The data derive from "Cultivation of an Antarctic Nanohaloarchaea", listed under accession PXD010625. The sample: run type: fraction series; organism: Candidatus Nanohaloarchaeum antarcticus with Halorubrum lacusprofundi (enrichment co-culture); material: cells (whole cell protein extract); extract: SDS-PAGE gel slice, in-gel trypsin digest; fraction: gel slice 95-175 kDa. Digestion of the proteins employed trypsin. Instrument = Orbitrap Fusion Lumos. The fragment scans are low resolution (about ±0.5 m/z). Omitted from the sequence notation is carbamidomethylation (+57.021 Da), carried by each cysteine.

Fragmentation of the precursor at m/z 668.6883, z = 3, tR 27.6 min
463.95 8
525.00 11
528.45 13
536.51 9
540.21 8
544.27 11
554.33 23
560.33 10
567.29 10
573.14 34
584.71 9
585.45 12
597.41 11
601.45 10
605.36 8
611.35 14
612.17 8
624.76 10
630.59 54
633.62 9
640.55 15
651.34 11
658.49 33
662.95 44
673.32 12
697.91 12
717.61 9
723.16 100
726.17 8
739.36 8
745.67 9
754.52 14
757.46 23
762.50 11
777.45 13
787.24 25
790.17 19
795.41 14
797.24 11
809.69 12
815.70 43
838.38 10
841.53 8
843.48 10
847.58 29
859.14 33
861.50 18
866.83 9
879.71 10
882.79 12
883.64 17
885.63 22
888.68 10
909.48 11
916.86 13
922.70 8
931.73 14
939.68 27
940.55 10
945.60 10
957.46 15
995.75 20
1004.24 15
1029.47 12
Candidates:
1. DGDSGKIYIVQARPETVR | almost certain
Molecular formula: C86H142N26O29
Precursor error: -0.3 ppm
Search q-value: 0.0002
Precursor neutral mass: 2003.043 Da
Annotated peaks:
y(5)	601.45
y(6)	757.46
y(9)^2+	528.45
y(12)^2+	723.16
y(13)^2+	787.24
y(15)^2+	859.14
y(15)^3+	573.14
y(17)^3+	630.59
b(6)	560.33
b(7)	673.32
y(14)^2+ or b(15)^2+	815.70
parent-H2O^3+	662.95